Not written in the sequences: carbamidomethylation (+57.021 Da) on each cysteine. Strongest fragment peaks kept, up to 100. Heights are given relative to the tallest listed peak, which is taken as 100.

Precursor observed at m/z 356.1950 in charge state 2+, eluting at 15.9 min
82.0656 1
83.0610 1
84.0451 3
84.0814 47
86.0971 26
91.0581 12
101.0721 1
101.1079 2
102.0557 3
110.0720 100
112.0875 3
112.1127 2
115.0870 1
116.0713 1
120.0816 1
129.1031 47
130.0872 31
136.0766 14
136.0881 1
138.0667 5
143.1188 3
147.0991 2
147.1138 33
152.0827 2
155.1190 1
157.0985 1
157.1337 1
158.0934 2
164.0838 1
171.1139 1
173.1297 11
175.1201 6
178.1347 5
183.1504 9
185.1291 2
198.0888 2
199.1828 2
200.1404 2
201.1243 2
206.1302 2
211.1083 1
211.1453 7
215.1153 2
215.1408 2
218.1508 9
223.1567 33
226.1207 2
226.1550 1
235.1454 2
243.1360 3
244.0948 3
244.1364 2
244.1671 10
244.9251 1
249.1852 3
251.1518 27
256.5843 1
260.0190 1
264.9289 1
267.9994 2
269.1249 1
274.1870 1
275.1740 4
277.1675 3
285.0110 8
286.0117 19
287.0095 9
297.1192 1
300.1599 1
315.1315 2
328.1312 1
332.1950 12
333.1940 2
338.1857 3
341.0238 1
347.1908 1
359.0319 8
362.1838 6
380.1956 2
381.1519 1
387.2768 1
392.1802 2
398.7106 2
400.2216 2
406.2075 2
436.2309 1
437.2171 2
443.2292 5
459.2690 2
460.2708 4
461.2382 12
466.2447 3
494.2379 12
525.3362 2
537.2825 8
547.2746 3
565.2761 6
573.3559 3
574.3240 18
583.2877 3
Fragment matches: 110.0720 immonium H, 129.1031 y1-H2O, 84.0814 immonium K-NH3, 223.1567 a2, 147.1138 y1, 130.0872 y1-NH3, 251.1518 b2, 86.0971 immonium L/I, 574.3240 y6, 461.2382 y5, 332.1950 y4, 494.2379 b5, 218.1508 y2, 537.2825 a6, 565.2761 b6, 362.1838 b3-H2O, 443.2292 y5-H2O, 275.1740 y3, 466.2447 a5, 84.0451 immonium E-H2O, 244.0948 internal-EGG, 102.0557 immonium E, 243.1360 internal-LE, 315.1315 internal-EGGA, 215.1408 internal-LE-CO, 101.1079 immonium K, 200.1404 y2-H2O, 380.1956 b3, 437.2171 b4, 201.1243 y2-NH3, 347.1908 parent-H2O++, 300.1599 internal-LEG
Peptide: HLEGGAK (prob. 99%)
Molecular formula: C30H50N10O10 | Mass error: +6.0 ppm | Peptide ends: one end was not made by the enzyme | Residues the ladder does not order: none

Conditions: Sample organism: Bombyx mori. Recorded for this sample: material: whole animal; time: egg, freshly laid (white); stage: egg. The digest was prepared with trypsin. Run on Orbitrap Exploris 480, fragmented with HCD.